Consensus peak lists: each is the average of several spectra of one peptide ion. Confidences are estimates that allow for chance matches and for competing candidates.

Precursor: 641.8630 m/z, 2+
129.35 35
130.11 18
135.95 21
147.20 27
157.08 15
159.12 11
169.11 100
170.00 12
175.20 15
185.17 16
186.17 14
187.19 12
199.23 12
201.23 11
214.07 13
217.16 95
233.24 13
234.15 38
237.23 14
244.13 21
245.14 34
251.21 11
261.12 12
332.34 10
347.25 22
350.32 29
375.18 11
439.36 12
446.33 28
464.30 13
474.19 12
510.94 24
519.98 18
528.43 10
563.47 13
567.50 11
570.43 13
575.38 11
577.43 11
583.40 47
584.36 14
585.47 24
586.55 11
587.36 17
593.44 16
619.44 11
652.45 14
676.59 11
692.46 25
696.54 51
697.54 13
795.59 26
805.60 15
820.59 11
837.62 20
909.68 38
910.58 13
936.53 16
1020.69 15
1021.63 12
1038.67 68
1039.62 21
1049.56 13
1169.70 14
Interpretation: LMENVIHVLSK
How sure: secure, 99%
Molecular formula: C57H99N15O16S; Monoisotopic mass: 1281.7115 Da; Intensity explained: 51%; Cleavages seen: 10 of 10
Annotation: y1 = 147.20, y2 = 234.15, y3 = 347.25, y4 = 446.33, y5 = 583.40, y6 = 696.54, y7 = 795.59, y8 = 909.68, y9 = 1038.67, y9++ = 519.98, y10 = 1169.70, y10++ = 585.47, b2 = 245.14, b5 = 587.36, b7 = 837.62, b8 = 936.53, b9 = 1049.56, y9-H2O = 1020.69, a2 = 217.16, y5 isotope = 584.36, y6 isotope = 697.54, y8 isotope = 910.58, y9-H2O isotope = 1021.63, y9 isotope = 1039.62

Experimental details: This one is from Zea mays. Which fragmentation method? HCD. Fragment masses are of low resolution, good to about 0.5 m/z.